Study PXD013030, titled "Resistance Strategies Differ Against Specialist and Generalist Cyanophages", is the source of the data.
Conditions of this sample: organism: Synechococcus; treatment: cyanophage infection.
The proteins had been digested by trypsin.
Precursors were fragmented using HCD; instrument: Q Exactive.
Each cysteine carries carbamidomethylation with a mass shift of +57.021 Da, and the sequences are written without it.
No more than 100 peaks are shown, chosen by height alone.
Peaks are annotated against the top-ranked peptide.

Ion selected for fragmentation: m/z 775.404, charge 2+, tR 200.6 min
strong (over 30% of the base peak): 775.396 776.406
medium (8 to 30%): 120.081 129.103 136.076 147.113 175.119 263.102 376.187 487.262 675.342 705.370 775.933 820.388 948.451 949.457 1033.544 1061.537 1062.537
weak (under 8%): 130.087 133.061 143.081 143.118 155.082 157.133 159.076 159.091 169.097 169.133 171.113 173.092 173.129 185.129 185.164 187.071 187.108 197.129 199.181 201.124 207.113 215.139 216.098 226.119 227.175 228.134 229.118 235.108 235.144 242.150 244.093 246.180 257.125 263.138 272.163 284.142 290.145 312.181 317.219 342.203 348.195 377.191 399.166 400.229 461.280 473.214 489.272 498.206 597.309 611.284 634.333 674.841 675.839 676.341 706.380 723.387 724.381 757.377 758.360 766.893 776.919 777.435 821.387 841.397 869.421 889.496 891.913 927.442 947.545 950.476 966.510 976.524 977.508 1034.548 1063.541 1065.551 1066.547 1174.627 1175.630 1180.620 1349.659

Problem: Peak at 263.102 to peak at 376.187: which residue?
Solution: Measured gap 113.085 versus residue mass 113.084: a match to leucine or isoleucine (L/I).

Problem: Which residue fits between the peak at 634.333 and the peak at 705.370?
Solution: The spacing of 71.037 matches alanine (A), whose residue mass is 71.037.

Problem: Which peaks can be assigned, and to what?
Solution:
175.12: y1 +R
400.23: y3 +PQ
487.26: y4 +S
634.33: y5 +F
705.37: y6 +A
820.39: y7 +D
948.45: y8 +Q
1061.54: y9 +L
1174.63: y10 +I
263.10: b2 +FD
376.19: b3 +L
489.27: b4 +I
235.11: a2
348.20: a3
766.89: prec-NH3++
342.20: int(DLI)
120.08: imm(F)
377.19: b3 M+1
821.39: y7 M+1
949.46: y8 M+1
1062.54: y9 M+1
1063.54: y9 M+2
1175.63: y10 M+1

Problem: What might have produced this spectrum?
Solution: FDLILQDAFSPQR - 0.99

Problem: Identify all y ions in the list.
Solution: y1, y3, y4, y5, y6, y7, y8, y9 and y10.